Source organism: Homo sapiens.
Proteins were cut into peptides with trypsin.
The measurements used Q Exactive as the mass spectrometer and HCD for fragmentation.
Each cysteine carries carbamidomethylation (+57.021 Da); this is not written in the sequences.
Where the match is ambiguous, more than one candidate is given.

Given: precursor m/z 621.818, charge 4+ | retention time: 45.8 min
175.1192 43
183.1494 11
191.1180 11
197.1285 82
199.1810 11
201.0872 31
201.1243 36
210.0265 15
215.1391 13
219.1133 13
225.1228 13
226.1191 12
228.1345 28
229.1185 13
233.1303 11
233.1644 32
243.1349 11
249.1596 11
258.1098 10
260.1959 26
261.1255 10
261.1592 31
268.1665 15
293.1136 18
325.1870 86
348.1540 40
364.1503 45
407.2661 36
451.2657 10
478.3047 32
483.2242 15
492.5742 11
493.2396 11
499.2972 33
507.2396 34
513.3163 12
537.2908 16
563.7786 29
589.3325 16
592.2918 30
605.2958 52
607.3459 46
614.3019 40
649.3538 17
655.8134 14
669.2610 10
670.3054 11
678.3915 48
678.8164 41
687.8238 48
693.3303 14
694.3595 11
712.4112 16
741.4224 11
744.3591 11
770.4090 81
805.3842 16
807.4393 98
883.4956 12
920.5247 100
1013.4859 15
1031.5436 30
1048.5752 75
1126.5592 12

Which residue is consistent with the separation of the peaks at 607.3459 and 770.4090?
The gap comes to 163.0631. The residue that fits is tyrosine (Y), residue mass 163.0633.

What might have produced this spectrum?
- KFAVEEGDHLTM[Oxidation]LNIYEAFIK (prob. 0.99)

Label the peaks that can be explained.
y2 260.1959; y3 407.2661; y4 478.3047; y5 607.3459; y6 770.4090; y7 883.4956; b9 1013.4859; b9++ 507.2396; b10 1126.5592; b10++ 563.7786; b11++ 614.3019; b12++ 687.8238; b13++ 744.3591; b18+++ 693.3303; y5-H2O 589.3325; b11-H2O++ 605.2958; b12-H2O++ 678.8164; internal-EAF 348.1540; internal-YEA 364.1503

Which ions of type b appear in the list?
b9, b10, b11, b12, b13 and b18.

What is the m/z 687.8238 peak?
The peak at m/z 687.8238 comes from b12++, that is, the first 12 residues (KFAVEEGDHLTM), charge 2+.